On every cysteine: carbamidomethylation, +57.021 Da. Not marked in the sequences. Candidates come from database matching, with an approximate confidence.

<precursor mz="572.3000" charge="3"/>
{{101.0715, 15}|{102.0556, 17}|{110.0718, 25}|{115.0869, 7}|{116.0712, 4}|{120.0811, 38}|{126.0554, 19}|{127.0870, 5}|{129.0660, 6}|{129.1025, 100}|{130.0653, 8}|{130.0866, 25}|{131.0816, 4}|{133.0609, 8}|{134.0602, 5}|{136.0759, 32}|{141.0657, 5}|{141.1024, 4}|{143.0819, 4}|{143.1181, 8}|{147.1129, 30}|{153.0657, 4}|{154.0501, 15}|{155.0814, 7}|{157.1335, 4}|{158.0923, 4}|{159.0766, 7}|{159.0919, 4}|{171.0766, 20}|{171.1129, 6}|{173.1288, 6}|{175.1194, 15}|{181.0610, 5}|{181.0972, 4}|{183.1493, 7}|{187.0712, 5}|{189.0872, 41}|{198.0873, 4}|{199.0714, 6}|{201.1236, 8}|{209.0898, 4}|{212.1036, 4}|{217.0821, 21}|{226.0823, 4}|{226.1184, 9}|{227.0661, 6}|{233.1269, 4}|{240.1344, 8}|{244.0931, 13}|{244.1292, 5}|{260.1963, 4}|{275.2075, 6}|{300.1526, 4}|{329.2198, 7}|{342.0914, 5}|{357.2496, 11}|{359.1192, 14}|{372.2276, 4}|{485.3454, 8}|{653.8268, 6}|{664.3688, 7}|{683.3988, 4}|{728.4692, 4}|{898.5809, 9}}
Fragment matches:
immonium Q	101.07
immonium E	102.06
y1-H2O	129.10
y1-NH3	130.09
y1	147.11
a2	189.09
b2-H2O	199.07
b2	217.08
y2	260.20
y3	357.25
int DQD	359.12
int KDK	372.23
y4	485.35
y6	728.47
y8	898.58
Peptide: SEDQDLQ(+0.98)GLKDKPLK
Confidence in the match: 50%
Other possibilities: SEDQ(+0.98)DLQGLKDKPLK, probability 45%
From protein: Methyl-CpG-binding protein 2 (MECP2, P51608) | Location: 13-27

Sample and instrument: The sample was taken from Homo sapiens. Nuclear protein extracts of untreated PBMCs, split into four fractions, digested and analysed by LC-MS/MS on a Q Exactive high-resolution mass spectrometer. Sample details: material: peripheral blood mononuclear cells; treatment: untreated control; extract: nuclear proteins; method: Q Exactive LC-MS/MS. Digestion protease: trypsin. Fragmentation | HCD.